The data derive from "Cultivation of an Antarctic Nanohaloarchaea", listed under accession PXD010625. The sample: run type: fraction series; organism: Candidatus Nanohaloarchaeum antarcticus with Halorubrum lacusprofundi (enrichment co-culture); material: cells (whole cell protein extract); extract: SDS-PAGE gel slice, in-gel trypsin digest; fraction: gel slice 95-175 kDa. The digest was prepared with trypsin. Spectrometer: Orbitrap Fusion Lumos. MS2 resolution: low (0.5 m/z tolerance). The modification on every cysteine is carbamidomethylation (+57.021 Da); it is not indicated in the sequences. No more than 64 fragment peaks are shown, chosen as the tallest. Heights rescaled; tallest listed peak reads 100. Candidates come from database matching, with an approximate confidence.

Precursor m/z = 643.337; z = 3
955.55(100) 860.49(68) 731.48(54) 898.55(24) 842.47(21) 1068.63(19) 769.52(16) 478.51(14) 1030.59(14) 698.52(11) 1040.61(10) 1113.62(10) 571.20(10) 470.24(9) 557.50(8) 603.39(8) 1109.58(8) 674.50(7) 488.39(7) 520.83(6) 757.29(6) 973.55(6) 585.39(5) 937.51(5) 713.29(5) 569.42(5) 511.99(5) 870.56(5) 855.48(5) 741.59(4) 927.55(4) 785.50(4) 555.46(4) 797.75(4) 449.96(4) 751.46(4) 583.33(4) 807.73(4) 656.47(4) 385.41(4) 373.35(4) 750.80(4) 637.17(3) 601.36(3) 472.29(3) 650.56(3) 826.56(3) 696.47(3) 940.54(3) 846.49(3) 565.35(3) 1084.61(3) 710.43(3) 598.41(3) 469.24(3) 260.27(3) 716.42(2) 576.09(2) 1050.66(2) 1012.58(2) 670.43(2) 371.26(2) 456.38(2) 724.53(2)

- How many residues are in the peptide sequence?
  18 residues in total.

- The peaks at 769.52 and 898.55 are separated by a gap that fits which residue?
  Peak-to-peak difference 129.03; matches glutamate (E), residue mass 129.04.

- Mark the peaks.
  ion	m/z
y2 +LK	260.27
y3 +L	373.35
y4 +D	488.39
y5 +D	603.39
y6 +A	674.50
y7 +G	731.48
y8 +E	860.49
y9 +I	973.55
y10 +G	1030.59
b5	569.42
b6 +E	698.52
b7 +A	769.52
b8 +E	898.55
b9 +G	955.55
b10 +I	1068.63
y5-H2O	585.39
y6-H2O	656.47
y8-H2O	842.47
b7-H2O	751.46
b9-H2O	937.51
b10-H2O	1050.66
a10	1040.61
b9^2 or y9-H2O^2	478.51

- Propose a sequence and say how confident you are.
  #1 IGRIEEAEGIEGADDLLK (prob. 0.99)

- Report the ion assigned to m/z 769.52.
  At m/z 769.52: b7, corresponding to the first 7 residues (IGRIEEA), charge 1+.